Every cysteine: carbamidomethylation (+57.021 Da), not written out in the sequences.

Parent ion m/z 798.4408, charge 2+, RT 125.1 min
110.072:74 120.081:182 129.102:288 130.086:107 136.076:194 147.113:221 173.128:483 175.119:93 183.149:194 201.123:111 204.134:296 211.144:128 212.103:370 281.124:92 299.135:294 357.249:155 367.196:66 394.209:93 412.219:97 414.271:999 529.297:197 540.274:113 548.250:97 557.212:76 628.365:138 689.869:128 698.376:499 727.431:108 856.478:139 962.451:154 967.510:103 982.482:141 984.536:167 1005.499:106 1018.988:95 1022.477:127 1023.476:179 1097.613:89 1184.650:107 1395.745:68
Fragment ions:
147.113,y1 +K
204.134,y2 +G
414.271,y4 +PL
529.297,y5 +D
628.365,y6 +V
727.431,y7 +V
856.478,y8 +E
984.536,y9 +Q
1097.613,y10 +L
1184.650,y11 +S
1395.745,y13 +PN
698.376,y13^2
201.123,b2 +SL
412.219,b4 +PN
129.102,y1-H2O
130.086,y1-NH3
967.510,y9-NH3
689.869,y13-NH3^2
394.209,b4-H2O
173.128,a2
183.149,int. LP-CO
211.144,int. LP
212.103,int. PN
281.124,int. PNS-H2O
299.135,int. PNS
540.274,int. PNSLQ
Best hit: SLPNSLQEVVDPLGK
Estimated probability: 99%
Other contenders: nothing close
Monoisotopic mass: 1594.8566 Da; From protein: DENN domain-containing protein 4C (DENND4C, Q5VZ89); Residues: 1662-1676; Neutral mass: 1594.867 Da

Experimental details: Sample organism: Homo sapiens. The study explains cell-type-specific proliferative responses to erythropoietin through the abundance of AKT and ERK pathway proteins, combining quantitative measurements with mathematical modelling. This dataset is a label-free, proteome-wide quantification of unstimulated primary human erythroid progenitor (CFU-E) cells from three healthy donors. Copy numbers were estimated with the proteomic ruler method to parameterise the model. Sample conditions: strain: primary erythroid progenitor (CFU-E) cells; material: whole cell lysate; clinical group: healthy donor; treatment: unstimulated, growth factor deprived; method: label-free LC-MS/MS, Q Exactive. The method of fragmentation was HCD.